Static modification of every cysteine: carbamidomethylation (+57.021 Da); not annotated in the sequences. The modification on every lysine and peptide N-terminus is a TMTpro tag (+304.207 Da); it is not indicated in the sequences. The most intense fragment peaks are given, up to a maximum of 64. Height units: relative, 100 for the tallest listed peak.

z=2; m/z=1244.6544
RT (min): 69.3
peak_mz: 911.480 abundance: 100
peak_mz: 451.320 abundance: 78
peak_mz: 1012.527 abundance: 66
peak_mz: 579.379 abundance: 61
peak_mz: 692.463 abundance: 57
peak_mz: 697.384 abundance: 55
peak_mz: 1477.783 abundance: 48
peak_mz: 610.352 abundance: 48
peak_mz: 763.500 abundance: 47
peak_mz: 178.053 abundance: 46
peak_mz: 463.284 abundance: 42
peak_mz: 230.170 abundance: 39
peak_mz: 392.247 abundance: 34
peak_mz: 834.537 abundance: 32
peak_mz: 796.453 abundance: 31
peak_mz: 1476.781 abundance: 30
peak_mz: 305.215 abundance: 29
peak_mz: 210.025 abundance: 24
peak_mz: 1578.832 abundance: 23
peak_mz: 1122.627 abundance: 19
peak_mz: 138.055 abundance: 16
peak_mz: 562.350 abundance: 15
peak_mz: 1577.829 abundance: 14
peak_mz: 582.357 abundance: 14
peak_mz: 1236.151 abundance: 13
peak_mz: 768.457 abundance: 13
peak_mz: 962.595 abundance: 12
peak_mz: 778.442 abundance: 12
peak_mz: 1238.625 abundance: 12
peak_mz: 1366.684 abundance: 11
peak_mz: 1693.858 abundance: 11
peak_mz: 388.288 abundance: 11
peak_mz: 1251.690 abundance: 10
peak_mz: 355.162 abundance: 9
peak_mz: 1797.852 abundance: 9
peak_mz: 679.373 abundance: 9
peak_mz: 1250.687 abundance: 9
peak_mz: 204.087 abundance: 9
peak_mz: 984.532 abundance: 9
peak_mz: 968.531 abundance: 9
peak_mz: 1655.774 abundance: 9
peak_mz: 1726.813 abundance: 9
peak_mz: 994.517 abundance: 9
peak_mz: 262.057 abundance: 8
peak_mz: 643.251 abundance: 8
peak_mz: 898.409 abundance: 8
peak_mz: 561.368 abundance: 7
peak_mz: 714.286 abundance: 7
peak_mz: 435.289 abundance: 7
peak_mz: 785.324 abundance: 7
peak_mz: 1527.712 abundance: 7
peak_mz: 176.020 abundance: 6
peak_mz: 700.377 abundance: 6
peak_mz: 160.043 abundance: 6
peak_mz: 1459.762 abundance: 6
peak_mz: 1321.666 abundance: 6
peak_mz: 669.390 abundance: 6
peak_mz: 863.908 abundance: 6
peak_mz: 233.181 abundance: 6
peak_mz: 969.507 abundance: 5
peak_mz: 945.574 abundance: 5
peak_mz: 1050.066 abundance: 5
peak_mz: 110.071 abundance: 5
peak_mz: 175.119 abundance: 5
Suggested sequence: SAFSVDTPEQCQAALQK
Assignment confidence: very strong, 99%
Modified residues: only the fixed ones
Elemental formula: C95[13C]14H176N24[15N]4O35S
Calculated mass: 2487.2925 Da
Share of listed intensity explained: 79%
Bonds covered: 15 of 16
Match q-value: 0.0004
Protein match: Gem-associated protein 5 (Gemin5, Q8BX17)
Measured neutral mass: 2487.294 Da
Order taken from the database: P8-E9
Annotation: {"tag ion": 305.22, "int. PEQ": 355.16, "b1": 392.25, "a2": 435.29, "y1": 451.32, "b2": 463.28, "y2-18": 561.37, "y2-17": 562.35, "y2": 579.38, "a3": 582.36, "b3": 610.35, "int. PEQCQ": 643.25, "a4": 669.39, "b4-18": 679.37, "y3": 692.46, "b4": 697.38, "int. PEQCQA": 714.29, "y4": 763.50, "a5": 768.46, "b5-18": 778.44, "b5": 796.45, "y5": 834.54, "b6": 911.48, "y6-17": 945.57, "y6": 962.60, "a7": 984.53, "b7-18": 994.52, "b7": 1012.53, "y7": 1122.63, "precursor-17^2": 1236.15, "b9": 1238.63, "y8": 1250.69, "y8 13C": 1251.69, "b10": 1366.68, "y10-17": 1459.76, "y10": 1476.78, "y10 13C": 1477.78, "y11": 1577.83, "y11 13C": 1578.83}

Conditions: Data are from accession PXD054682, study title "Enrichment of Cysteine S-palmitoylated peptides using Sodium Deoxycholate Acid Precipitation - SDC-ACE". Organisms in this study: Acyrthosiphon pisum and Mus musculus. Sample conditions: material: tissue membrane protein fraction (pooled TMT mix of six tissues); tmt channels: kidney, heart, brain, liver, brown adipose tissue, white adipose tissue (2 replicates each), tissue mixture; extract: SDC-ACE enriched de-palmitoylated peptides; method: TMTpro labelling, high pH RP fractionation, Orbitrap Exploris 480, HCD; fraction: high pH fraction 04. Proteolysis was carried out with trypsin. The method of fragmentation was HCD.